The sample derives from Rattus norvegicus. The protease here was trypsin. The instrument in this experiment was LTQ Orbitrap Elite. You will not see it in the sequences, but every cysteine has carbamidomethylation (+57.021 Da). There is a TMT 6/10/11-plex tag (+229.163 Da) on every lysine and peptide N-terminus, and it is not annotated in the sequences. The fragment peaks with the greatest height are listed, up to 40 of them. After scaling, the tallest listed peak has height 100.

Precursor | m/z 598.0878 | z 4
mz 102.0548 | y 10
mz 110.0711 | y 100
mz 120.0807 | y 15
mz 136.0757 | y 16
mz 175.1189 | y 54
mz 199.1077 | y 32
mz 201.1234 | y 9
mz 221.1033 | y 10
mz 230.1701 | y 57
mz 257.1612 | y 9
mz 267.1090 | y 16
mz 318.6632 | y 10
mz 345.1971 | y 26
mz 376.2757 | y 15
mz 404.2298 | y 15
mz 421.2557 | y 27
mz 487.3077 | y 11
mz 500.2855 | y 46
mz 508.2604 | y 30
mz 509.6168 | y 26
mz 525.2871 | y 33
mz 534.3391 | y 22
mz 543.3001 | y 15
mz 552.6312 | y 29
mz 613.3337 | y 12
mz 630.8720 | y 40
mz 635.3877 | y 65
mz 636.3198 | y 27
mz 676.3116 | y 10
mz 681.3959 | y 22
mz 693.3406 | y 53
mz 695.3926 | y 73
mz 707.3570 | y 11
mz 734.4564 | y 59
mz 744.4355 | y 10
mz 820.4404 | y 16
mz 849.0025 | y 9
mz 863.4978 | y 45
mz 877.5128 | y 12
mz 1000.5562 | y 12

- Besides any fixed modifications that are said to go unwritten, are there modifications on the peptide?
  No, none.

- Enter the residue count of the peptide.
  16 residues long.

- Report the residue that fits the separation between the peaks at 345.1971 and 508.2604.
  Gap: 163.0633 | Match: tyrosine (Y) | Residue mass: 163.0633

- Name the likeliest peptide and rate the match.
  1) DYQGPLKEHEVTIFVR (near certain)

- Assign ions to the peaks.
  {"102.0548": "imm E", "110.0711": "imm H", "120.0807": "imm F", "136.0757": "imm Y", "175.1189": "y1", "201.1234": "VT internal", "230.1701": "tag ion", "257.1612": "y2-NH3", "267.1090": "EH internal", "345.1971": "b1", "404.2298": "y3-NH3", "421.2557": "y3", "487.3077": "KE internal", "508.2604": "b2", "509.6168": "b9+++", "534.3391": "y4", "552.6312": "b10+++", "630.8720": "b7++", "635.3877": "y5", "636.3198": "b3", "676.3116": "b4-NH3", "693.3406": "b4", "695.3926": "b8++", "734.4564": "y6", "849.0025": "y12++", "863.4978": "y7", "877.5128": "y13++", "1000.5562": "y8"}